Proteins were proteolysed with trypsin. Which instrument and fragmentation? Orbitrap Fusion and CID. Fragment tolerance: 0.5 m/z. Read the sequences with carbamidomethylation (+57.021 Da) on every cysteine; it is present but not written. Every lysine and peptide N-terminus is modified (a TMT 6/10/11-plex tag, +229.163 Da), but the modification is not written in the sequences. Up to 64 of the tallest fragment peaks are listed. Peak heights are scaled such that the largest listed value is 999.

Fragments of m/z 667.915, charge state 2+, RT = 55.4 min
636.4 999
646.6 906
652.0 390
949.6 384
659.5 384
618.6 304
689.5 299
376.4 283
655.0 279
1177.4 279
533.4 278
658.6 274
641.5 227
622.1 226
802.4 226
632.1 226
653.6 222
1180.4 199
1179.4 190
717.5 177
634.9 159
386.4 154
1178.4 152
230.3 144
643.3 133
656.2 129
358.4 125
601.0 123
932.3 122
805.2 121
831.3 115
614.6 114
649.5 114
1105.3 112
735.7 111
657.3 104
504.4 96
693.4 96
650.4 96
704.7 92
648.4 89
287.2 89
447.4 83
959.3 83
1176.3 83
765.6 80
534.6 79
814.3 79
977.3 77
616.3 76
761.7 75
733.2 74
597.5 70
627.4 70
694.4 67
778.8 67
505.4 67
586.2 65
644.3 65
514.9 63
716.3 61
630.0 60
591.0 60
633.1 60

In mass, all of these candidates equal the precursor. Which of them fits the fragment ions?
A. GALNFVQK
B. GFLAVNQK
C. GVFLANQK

Candidate C: GVFLANQK. Number of matched b and y ions: 7 for A, 7 for B and 13 for C.

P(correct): 0.99
Peak assignments: 287.2 (b1); 358.4 (a2 or y1-H2O); 376.4 (y1); 386.4 (b2); 504.4 (y2); 533.4 (b3); 534.6 (b3 iso1); 618.6 (y3); 646.6 (b4); 689.5 (y4); 717.5 (b5); 949.6 (y6)